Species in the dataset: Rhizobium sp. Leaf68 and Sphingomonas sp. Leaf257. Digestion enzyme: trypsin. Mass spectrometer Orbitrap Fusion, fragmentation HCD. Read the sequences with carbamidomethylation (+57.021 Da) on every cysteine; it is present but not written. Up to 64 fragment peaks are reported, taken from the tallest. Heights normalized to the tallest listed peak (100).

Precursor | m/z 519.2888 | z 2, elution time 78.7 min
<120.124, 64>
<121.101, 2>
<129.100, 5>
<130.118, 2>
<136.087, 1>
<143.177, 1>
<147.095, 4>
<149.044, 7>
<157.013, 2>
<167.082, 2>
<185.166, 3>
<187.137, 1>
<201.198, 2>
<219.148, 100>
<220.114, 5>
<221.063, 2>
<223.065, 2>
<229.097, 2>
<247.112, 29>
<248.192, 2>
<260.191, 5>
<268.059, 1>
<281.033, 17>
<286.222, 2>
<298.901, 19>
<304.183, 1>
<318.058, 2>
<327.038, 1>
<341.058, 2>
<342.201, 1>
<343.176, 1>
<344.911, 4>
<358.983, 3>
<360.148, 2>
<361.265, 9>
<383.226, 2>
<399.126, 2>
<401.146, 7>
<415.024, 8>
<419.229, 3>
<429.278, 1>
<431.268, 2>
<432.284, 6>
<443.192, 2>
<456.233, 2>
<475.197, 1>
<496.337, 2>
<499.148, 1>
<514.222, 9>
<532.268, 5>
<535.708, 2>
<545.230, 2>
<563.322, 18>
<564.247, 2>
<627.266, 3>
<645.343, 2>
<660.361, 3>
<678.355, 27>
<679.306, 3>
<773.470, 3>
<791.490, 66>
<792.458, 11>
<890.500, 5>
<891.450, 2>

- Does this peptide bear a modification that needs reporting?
  No.

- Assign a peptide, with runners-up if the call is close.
  FVIDMATLK
Confidence: very strong

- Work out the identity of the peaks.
    260.191 y2
  432.284 y4
  563.322 y5
  678.355 y6
  890.500 y8
  891.450 b8
  129.100 y1-18
  660.361 y6-18
  219.148 a2

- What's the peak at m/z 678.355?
  The peak at m/z 678.355 is the ion y6, which here means the last 6 residues (DMATLK), charge 1+.

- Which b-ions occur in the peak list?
  b8.

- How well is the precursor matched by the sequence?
  Using the theoretical m/z of 519.2886, one obtains an error of +0.3 ppm.

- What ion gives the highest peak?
  m/z 219.148 is a2: the first 2 residues (FV), charge 1+, minus CO.